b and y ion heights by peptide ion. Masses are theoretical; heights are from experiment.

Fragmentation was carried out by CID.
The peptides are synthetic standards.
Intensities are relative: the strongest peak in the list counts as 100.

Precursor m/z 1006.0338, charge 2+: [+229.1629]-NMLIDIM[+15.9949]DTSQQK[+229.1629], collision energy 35
344.213 17 b1
376.276 17 y1
475.254 17 b2
504.334 8 y2
588.338 42 b3
701.422 50 b4
719.425 17 y4
816.449 100 b5
820.473 75 y5
929.533 33 b6
935.500 17 y6
1082.535 17 y7
1191.595 33 b8
1195.619 58 y8
1310.646 33 y9
1423.730 17 y10

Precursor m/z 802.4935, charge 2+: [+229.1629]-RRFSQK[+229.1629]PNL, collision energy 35
386.271 5 b1
542.372 5 b2
609.861 9 y8++
631.398 20 b6++
679.925 9 b7++
689.441 14 b3
700.456 5 y4
736.946 100 b8++
776.473 5 b4
828.514 2 y5
904.531 6 b5
915.546 5 y6
1062.615 9 y7
1218.716 6 y8

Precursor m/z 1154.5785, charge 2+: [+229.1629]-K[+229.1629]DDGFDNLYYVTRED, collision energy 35
520.236 3 y4
586.783 2 y9++
587.428 14 b1
619.305 3 y5
625.825 6 b7++
644.296 2 y10++
682.367 7 b8++
702.455 45 b2
746.341 1 y12++
763.898 11 b9++
782.368 7 y6
817.482 100 b3
845.430 10 b10++
874.503 4 b4
894.964 7 b11++
945.431 9 y7
1021.572 19 b5
1023.538 16 b13++
1058.515 11 y8
1088.060 47 b14++
1136.599 71 b6
1172.558 86 y9
1250.642 6 b7
1287.585 5 y10
1363.726 5 b8
1434.654 1 y11
1491.675 93 y12
1526.789 7 b9
1606.702 34 y13
1689.852 5 b10
1721.729 6 y14
1788.921 3 b11

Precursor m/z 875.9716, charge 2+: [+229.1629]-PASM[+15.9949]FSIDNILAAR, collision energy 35
317.193 3 y3
398.260 12 b2
430.277 5 y4
443.261 2 y8++
485.292 13 b3
486.777 3 y9++
543.361 5 y5
632.328 6 b4
633.829 2 y11++
657.404 100 y6
677.345 5 y12++
712.864 2 y13++
772.431 9 y7
779.396 7 b5
866.428 17 b6
885.515 7 y8
972.547 14 y9
979.512 5 b7
1094.539 41 b8
1119.616 19 y10
1208.582 5 b9
1266.651 3 y11
1321.666 6 b10
1353.683 8 y12
1424.720 2 y13
1434.750 5 b11
1505.787 3 b12
1576.824 8 b13

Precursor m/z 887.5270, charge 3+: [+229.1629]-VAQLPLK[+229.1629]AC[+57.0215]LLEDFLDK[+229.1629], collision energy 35
329.239 11 b1
376.276 71 y1
400.276 10 b2
433.745 4 y5++
491.303 17 y2
498.266 4 y6++
528.334 21 b3
554.808 6 y7++
604.387 10 y3
604.910 26 b7++
611.350 4 y8++
640.429 25 b8++
641.418 25 b4
691.365 3 y9++
720.444 32 b9++
726.884 3 y10++
738.471 8 b5
751.455 57 y4
776.986 15 b10++
833.528 94 b11++
851.555 100 b6
898.049 25 b12++
905.513 11 y11++
955.563 50 b13++
962.055 7 y12++
995.525 15 y6
1010.581 57 y13++
1029.097 26 b14++
1067.123 10 y14++
1085.639 24 b15++
1108.609 14 y7
1131.153 12 y15++
1143.153 46 b16++
1166.671 43 y16++
1208.813 15 b7
1221.693 11 y8
1279.850 3 b8
1381.724 8 y9
1439.881 3 b9
1452.761 7 y10
1552.965 1 b10

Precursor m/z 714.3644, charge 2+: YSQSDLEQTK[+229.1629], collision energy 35
251.103 5 b2
376.276 61 y1
379.161 5 b3
466.193 2 b4
477.323 55 y2
525.287 33 y7++
581.220 19 b5
589.317 50 y8++
605.382 100 y3
632.833 20 y9++
694.304 33 b6
734.425 61 y4
823.347 23 b7
847.509 19 y5
951.405 20 b8
962.536 23 y6
1049.568 34 y7
1052.453 67 b9
1177.626 2 y8

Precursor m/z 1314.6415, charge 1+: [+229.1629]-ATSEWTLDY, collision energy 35
402.255 2 b2
489.287 3 b3
618.330 20 b4
804.409 20 b5
905.457 26 b6
1018.541 22 b7
1133.568 100 b8

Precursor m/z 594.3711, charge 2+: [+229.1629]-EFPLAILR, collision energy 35
175.119 16 y1
288.203 5 y2
359.213 57 b1
401.287 4 y3
472.324 5 y4
506.281 53 b2
603.334 4 b3
682.461 71 y6
716.418 31 b4
787.455 100 b5
829.529 80 y7
900.539 96 b6
1013.623 51 b7

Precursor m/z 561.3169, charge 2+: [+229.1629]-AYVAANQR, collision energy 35
175.119 17 y1
301.207 52 b1
303.178 7 y2
411.217 3 y7++
417.220 8 y3
464.271 89 b2
488.258 18 y4
563.339 7 b3
634.376 97 b4
658.363 42 y6
705.413 75 b5
819.456 42 b6
821.426 100 y7
947.515 37 b7

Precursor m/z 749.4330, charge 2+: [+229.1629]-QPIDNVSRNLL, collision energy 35
358.229 43 b1
359.229 8 y3
455.282 2 b2
515.330 2 y4
568.366 7 b3
570.322 18 b8++
602.362 5 y5
627.344 21 b9++
683.393 100 b4
701.430 3 y6
797.435 7 b5
815.473 82 y7
896.504 9 b6
930.500 6 y8
983.536 4 b7
1043.584 1 y9
1139.637 1 b8
1140.637 77 y10

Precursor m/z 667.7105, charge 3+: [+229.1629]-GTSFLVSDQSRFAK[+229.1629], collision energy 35
287.192 1 b1
375.745 2 y4++
376.276 11 y1
388.239 2 b2
419.261 2 y5++
447.313 12 y2
475.271 5 b3
483.290 100 y6++
540.804 2 y7++
584.320 3 y8++
594.381 19 y3
622.340 9 b4
633.854 7 y9++
690.396 6 y10++
704.375 7 b11++
735.424 16 b5
763.930 4 y11++
777.909 2 b12++
807.446 7 y12++
813.428 6 b13++
834.492 14 b6
837.514 2 y5
857.970 2 y13++
965.573 1 y6
1036.551 32 b8
1164.610 1 b9
1167.632 1 y8

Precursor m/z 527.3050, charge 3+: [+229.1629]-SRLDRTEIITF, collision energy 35
166.086 19 y1
237.155 7 b2++
267.134 36 y2
293.697 1 b3++
351.211 53 b4++
380.218 1 y3
429.261 55 b5++
440.250 3 y7++
479.785 4 b6++
497.764 3 y8++
544.307 35 b7++
600.849 73 b8++
622.345 1 y5
657.391 100 b9++
701.414 7 b4
707.914 55 b10++
879.493 15 y7
1107.604 1 y9

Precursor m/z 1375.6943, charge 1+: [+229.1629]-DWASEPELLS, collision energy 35
531.276 12 b2
558.313 2 y5
602.314 21 b3
689.346 21 b4
818.388 100 b5
915.441 4 b6
1031.504 2 y9
1044.484 37 b7
1157.568 61 b8
1270.652 76 b9